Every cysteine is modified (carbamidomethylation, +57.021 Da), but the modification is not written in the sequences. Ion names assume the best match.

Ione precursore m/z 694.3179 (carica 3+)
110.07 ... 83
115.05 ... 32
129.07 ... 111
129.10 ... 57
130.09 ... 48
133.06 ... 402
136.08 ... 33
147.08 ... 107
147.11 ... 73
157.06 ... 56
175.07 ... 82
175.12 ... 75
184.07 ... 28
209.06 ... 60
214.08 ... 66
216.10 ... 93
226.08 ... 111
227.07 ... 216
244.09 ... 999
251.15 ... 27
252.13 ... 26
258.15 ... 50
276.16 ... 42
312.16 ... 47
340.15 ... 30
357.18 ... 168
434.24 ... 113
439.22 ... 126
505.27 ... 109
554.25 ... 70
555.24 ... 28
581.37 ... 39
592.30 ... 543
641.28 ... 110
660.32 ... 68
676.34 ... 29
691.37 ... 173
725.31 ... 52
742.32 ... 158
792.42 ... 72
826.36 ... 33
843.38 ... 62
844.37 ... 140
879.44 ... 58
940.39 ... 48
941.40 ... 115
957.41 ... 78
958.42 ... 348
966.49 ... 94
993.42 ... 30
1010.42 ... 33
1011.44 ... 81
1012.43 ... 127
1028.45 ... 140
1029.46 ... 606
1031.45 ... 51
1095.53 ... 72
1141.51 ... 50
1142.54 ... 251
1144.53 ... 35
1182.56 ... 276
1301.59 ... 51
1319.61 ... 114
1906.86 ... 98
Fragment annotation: {"H immonium": 110.07, "a2": 147.08, "b2-18": 157.06, "b2": 175.07, "y1": 175.12, "b3-18": 214.08, "int. VSA": 258.15, "y4": 434.24, "y5": 505.27, "y6": 592.30, "y13^2+": 660.32, "y7": 691.37, "y8": 792.42, "y9": 879.44, "y10": 966.49, "y11": 1095.53, "y12": 1182.56, "y13-18": 1301.59, "y13": 1319.61, "b20": 1906.86}
Possible sequences:
  SSGSNDTLHSESSTVSASATR	secure, 99%
Formula: C80H133N27O38
Share of listed intensity explained: 30%
Bond coverage: 12 of 20
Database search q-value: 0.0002
Taxon: Apis mellifera
Residues whose order the peaks leave open: G3-L8, S18-T20
Apparently also in the isolation window: DQIANTTSDYEK, 2+, precursor 692.82. Ions: y1 147.11, b2 244.09, y2 276.16, b3 357.18, y3 439.22, y4 554.25, y5 641.28, y6 742.32, y7 843.38, y8 957.41, y9 1028.45

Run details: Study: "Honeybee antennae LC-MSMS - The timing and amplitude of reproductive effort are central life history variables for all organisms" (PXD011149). The specimen is from Apis mellifera. The protease here was trypsin. Instrument for these spectra: Q Exactive.